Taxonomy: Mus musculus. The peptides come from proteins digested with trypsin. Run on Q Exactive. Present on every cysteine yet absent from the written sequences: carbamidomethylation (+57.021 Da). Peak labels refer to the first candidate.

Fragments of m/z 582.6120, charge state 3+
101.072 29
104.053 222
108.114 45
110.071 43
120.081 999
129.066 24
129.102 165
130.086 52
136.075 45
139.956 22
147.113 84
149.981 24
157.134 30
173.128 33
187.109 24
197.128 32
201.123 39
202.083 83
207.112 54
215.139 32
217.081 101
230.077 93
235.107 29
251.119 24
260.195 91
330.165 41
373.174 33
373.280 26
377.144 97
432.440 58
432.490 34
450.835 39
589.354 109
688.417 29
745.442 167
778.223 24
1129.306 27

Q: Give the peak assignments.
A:
m/z 147.11: y1 +K
m/z 260.20: y2 +L
m/z 373.28: y3 +L
m/z 589.35: y5 +SE
m/z 688.42: y6 +V
m/z 745.44: y7 +G
m/z 230.08: b2 +ND
m/z 377.14: b3 +F
m/z 129.10: y1-18
m/z 130.09: y1-17
m/z 202.08: a2
m/z 101.07: int GA-28
m/z 129.07: int GA
m/z 187.11: int VS
m/z 207.11: int SF-28
m/z 217.08: int SE
m/z 235.11: int SF
m/z 330.17: int SEL
m/z 104.05: Imm-M
m/z 120.08: Imm-F

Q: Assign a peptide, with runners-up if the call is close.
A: NDFMGAMSFGVSELLK
Certainty: confident, 99%
Alternatives: none